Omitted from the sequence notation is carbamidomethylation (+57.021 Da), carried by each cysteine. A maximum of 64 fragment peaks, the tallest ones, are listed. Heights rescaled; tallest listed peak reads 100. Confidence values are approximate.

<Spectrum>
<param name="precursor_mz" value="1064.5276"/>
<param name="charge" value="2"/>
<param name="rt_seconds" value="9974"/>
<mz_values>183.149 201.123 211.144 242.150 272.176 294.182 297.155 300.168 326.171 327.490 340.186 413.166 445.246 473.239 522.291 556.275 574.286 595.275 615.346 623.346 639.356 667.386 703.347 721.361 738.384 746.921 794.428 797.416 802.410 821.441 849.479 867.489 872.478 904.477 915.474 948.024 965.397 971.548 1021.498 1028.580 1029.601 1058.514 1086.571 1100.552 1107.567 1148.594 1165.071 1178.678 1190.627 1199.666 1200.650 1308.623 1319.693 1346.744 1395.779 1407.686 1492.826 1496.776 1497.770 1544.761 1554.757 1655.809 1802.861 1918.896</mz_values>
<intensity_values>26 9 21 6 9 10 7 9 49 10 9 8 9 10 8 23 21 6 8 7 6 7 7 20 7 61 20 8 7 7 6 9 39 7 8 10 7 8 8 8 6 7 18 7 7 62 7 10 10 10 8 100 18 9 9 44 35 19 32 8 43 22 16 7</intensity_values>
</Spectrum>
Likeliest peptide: PLDFTFVCPTEIIAFSN[Deamidated]R
Posterior probability: 99%
Formula: C98H146N22O29S
Calculated mass: 2127.0347 Da
Explained intensity: 46%
Source protein: Peroxiredoxin-2 (PRDX2, P32119)
Position in protein: 44-61
Organism: Homo sapiens
Fragment annotation: 183.149 a_2 | 211.144 b_2 | 326.171 b_3 | 445.246 a_4 | 473.239 b_4 | 556.275 b_5-H2O | 574.286 b_5 | 703.347 b_6-H2O | 721.361 b_6 | 802.410 b_7-H2O | 1148.594 y_10 | 1308.623 y_11 | 1407.686 y_12 | 1554.757 y_13 | 1655.809 y_14 | 1802.861 y_15

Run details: The sample derives from Homo sapiens. Experimental condition: run type: fraction series; material: cell lysate tryptic digest; method: 2D SCX-RP UHPLC-MS/MS, long gradients; fraction: SCX 500 mM salt step. Fragmentation used: HCD.